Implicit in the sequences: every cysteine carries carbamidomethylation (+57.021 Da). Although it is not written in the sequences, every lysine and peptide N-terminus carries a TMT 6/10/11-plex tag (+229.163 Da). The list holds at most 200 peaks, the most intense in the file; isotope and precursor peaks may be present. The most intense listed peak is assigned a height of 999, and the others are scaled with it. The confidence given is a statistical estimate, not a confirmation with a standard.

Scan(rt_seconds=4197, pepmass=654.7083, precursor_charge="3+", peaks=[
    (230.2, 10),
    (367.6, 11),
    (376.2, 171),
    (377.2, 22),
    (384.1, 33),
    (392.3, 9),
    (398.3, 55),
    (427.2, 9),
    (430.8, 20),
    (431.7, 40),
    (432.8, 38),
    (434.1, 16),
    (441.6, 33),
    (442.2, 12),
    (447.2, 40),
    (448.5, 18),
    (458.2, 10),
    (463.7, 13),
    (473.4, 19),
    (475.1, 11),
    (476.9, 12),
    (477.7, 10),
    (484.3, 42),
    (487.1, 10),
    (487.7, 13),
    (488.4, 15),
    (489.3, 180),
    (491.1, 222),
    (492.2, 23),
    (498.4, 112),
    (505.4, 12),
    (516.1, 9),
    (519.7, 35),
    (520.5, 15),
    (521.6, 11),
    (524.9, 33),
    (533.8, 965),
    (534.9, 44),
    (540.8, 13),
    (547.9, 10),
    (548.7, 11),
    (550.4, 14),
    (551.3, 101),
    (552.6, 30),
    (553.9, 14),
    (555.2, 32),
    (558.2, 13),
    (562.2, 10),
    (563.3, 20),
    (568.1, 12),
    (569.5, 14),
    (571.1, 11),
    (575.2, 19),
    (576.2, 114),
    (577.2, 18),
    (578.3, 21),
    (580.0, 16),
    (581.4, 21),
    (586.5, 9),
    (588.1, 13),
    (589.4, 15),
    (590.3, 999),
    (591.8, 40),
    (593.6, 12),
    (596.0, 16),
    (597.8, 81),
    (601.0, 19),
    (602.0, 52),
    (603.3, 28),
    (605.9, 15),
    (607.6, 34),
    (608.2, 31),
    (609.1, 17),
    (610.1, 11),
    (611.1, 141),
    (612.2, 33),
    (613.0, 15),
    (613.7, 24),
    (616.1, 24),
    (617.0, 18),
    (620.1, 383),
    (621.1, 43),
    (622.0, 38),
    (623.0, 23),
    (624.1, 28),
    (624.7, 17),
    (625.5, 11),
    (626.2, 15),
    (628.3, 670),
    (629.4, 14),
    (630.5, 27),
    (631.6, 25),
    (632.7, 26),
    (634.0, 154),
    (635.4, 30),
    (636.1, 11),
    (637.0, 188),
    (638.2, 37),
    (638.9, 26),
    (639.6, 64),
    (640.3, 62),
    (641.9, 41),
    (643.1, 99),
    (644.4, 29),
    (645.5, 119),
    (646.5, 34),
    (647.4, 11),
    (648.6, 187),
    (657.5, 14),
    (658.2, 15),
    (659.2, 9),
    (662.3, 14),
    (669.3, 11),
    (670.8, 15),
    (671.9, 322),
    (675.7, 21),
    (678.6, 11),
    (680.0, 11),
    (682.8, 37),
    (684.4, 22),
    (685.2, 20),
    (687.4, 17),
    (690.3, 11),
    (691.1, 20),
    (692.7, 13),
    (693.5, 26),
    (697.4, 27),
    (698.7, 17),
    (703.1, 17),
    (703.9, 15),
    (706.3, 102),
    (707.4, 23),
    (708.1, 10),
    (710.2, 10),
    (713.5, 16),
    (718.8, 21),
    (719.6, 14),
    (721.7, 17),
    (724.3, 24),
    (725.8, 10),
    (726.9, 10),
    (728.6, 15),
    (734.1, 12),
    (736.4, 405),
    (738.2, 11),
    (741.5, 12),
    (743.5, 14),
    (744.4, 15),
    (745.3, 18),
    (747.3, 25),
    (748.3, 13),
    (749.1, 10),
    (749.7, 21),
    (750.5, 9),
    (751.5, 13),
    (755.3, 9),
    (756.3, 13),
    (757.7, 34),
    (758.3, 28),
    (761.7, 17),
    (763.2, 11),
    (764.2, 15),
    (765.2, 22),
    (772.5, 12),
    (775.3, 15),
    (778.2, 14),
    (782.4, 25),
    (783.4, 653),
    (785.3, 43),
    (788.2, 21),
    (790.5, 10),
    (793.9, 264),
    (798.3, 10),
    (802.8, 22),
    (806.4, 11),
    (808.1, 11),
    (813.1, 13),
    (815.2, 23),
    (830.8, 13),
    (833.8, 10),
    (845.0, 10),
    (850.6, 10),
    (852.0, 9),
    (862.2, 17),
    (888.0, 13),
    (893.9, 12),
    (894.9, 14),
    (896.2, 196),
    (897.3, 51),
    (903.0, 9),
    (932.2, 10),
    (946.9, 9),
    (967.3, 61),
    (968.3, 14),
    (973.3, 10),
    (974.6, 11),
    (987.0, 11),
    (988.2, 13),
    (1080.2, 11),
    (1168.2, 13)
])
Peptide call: LAHPFSLAIYEDK (confidence 0.99)
PTMs: only the fixed ones
Explained intensity: 51%
Backbone bonds with an ion: 7 of 12
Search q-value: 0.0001
Source protein: Low-density lipoprotein receptor (Ldlr, P35951)
Species: Mus musculus
Order not shown by the fragments: L1-H3, P4-L7
Marked peaks:
m/z 376.2: y1
m/z 377.2: y1 isotope
m/z 484.3: y6++
m/z 489.3: b7-H2O++
m/z 491.1: y2
m/z 492.2: y2 isotope
m/z 498.4: b7++
m/z 533.8: b8++
m/z 551.3: b3
m/z 590.3: b9++
m/z 620.1: y3
m/z 621.1: y3 isotope
m/z 671.9: b10++
m/z 706.3: y10++
m/z 736.4: b11++
m/z 783.4: y4
m/z 793.9: b12++
m/z 896.2: y5
m/z 897.3: y5 isotope

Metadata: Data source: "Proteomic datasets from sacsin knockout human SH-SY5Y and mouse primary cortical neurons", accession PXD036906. Sample species: Mus musculus. Lysates acetone precipitated, reduced, alkylated, trypsin digested, TMT labelled and mixed, high pH reversed-phase fractionated into 24 concatenated fractions; nanoLC C18 on Orbitrap Fusion Lumos in SPS-MS3 mode. The enzyme used for digestion was trypsin. Fragmentation | CID. Low-resolution MS/MS; allow 0.5 m/z on fragment masses.